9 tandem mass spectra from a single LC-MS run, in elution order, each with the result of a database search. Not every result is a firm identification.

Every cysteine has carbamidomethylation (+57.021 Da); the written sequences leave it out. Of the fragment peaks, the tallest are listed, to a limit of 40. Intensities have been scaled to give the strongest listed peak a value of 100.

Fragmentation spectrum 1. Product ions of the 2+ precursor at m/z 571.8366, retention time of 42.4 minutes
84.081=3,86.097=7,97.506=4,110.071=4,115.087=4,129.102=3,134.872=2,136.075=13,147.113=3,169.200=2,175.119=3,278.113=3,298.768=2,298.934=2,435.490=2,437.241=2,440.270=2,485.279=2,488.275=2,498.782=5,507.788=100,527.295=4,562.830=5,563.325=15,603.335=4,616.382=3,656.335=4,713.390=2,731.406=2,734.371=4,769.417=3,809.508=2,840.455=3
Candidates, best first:
1. AALRDELARK	99%
Formula: C48H87N17O15 | Error: +1.7 ppm | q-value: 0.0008
Interpreted peaks:
147.113,y1 +K
616.382,y5
731.406,y6 +D
527.295,b5
656.335,b6 +E
769.417,b7 +L
840.455,b8 +A
498.782,b9²⁺ +R
129.102,y1-H2O
713.390,y6-H2O
115.087,a2
562.830,precursor-H2O²⁺
563.325,precursor-NH3²⁺
84.081,K-NH3 immonium
86.097,L/I immonium

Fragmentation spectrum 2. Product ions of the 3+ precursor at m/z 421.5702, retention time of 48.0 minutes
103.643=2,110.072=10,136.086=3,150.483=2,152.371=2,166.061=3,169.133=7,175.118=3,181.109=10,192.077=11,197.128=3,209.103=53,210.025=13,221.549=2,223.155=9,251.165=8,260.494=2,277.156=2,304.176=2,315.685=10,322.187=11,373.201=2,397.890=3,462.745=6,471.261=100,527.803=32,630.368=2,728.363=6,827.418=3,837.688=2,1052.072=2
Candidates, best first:
1. AHIPVDEVRAR	99%
Formula: C54H91N19O16 | Error: -0.3 ppm | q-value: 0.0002
Interpreted peaks:
175.118,y1 +R
251.165,y4²⁺ +VRA
630.368,y5 +E
315.685,y5²⁺
373.201,y6²⁺ +D
471.261,y8²⁺ +PV
527.803,y9²⁺ +I
397.890,y10³⁺ +H
209.103,b2 +AH
322.187,b3 +I
728.363,y6-NH3
462.745,y8-NH3²⁺
304.176,b3-H2O
181.109,a2
169.133,internal-PV-CO
197.128,internal-PV
110.072,H immonium

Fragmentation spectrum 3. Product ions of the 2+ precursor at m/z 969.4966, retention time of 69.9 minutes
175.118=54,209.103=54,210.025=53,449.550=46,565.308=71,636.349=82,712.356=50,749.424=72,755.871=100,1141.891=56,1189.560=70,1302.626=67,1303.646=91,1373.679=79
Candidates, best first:
1. LDKAHALQEQQDAMIAR	90%
Formula: C81H136N26O27S | Error: -0.1 ppm | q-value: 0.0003
Interpreted peaks:
175.118,y1 +R
1189.560,y10
1373.679,y12 +AL
755.871,y13²⁺ +H
565.308,b5
636.349,b6 +A
749.424,b7 +L
209.103,internal-AH

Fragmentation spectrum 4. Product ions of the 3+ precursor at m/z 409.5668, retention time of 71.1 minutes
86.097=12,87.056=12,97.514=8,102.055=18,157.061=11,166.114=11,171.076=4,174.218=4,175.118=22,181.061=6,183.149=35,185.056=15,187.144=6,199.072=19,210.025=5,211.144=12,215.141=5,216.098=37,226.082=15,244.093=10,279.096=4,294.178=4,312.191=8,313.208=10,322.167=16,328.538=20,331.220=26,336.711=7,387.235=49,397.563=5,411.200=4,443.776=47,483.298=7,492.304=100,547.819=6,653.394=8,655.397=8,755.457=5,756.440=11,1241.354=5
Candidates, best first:
1. NEPITLIDRR	99%
Formula: C52H91N17O17 | Error: +0.6 ppm | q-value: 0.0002
Interpreted peaks:
175.118,y1 +R
331.220,y2 +R
166.114,y2²⁺
336.711,y5²⁺ +LID
387.235,y6²⁺ +T
443.776,y7²⁺ +I
492.304,y8²⁺ +P
328.538,y8³⁺
244.093,b2 +NE
313.208,y2-H2O
755.457,y6-H2O
756.440,y6-NH3
483.298,y8-H2O²⁺
547.819,y9-H2O²⁺
226.082,b2-H2O
87.056,a1
216.098,a2
183.149,internal-PI-CO
187.144,internal-IT-CO
211.144,internal-PI
215.141,internal-IT
312.191,internal-PIT
86.097,L/I immonium
102.055,E immonium

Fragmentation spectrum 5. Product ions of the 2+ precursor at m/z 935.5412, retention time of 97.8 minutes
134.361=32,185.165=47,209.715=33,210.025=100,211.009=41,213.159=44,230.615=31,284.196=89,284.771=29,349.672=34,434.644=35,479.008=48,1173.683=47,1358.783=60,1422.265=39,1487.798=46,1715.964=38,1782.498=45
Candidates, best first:
1. LVAVEGQLTNISTLKQR	90%
Formula: C81H144N24O26 | Error: -0.3 ppm | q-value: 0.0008
Interpreted peaks:
1173.683,y10
1358.783,y12 +GQ
1487.798,y13 +E
213.159,b2 +LV
284.196,b3 +A
185.165,a2

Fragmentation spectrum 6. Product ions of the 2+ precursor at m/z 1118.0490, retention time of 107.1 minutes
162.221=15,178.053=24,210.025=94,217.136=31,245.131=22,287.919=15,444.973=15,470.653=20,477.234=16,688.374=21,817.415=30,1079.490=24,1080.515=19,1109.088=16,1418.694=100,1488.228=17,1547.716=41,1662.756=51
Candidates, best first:
1. MILSKDEPNKFFFTCTTR	90%
Formula: C100H155N25O29S2 | Error: -1.3 ppm | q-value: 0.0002
Interpreted peaks:
1079.490,y8
1418.694,y11 +PNK
1547.716,y12 +E
1662.756,y13 +D
245.131,b2 +MI
688.374,b6
817.415,b7 +E
217.136,a2

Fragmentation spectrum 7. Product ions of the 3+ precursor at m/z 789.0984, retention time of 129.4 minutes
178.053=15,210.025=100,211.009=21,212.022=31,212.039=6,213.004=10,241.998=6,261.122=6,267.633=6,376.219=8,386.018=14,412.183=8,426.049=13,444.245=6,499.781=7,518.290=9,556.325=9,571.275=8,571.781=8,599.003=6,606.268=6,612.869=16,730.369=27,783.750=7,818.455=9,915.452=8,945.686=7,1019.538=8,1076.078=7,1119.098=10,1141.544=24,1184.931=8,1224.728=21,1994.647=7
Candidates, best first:
1. KSLDAIVRDLLPENAPDAATQK	90%
Formula: C102H173N29O35 | Error: +3.6 ppm | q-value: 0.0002
Interpreted peaks:
376.219,y3 +TQK
518.290,y5 +AA
730.369,y7 +PD
915.452,y9 +NA
1141.544,y11 +PE
571.275,y11²⁺
1119.098,y21²⁺
444.245,b4
499.781,b9²⁺
556.325,b10²⁺ +L
1224.728,b11 +L
612.869,b11²⁺
818.455,b15²⁺
412.183,internal-PENA
571.781,y11²⁺ iso1

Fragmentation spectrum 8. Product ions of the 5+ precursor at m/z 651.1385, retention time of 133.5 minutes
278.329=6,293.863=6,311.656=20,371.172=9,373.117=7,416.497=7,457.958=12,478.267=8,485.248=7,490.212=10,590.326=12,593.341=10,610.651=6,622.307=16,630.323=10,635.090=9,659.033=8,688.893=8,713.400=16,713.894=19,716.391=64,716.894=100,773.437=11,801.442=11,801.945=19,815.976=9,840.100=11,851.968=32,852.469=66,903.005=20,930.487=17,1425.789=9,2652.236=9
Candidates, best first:
1. RNDVHLPDCPVMAHALPLTALAEHSAFLR	60%
Interpreted peaks:
593.341,y5
930.487,y8 +AEH
1425.789,y13
713.400,y13²⁺
485.248,b4
622.307,b5 +H
311.656,b5²⁺

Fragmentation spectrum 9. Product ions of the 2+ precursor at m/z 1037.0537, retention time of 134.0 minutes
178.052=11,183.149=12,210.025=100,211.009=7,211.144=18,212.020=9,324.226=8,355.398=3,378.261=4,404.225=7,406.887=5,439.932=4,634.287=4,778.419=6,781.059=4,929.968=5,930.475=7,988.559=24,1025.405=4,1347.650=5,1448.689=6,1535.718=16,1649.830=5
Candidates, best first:
1. TLPLLSTDEDPLFVQTQR	90%
Formula: C92H149N23O31 | Error: +6.7 ppm | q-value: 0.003
Interpreted peaks:
404.225,y3 +TQR
778.419,y6 +FVQ
988.559,y8 +PL
1347.650,y11 +DED
1448.689,y12 +T
1535.718,y13 +S
929.968,y16²⁺ +PLL
324.226,internal-LPL
930.475,y16²⁺ iso1

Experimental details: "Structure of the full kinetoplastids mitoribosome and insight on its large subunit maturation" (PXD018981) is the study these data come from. Species in the dataset: Leishmania tarentolae and Trypanosoma cruzi cruzi. Peptides were produced with trypsin as the protease. The peptides were measured on Q Exactive.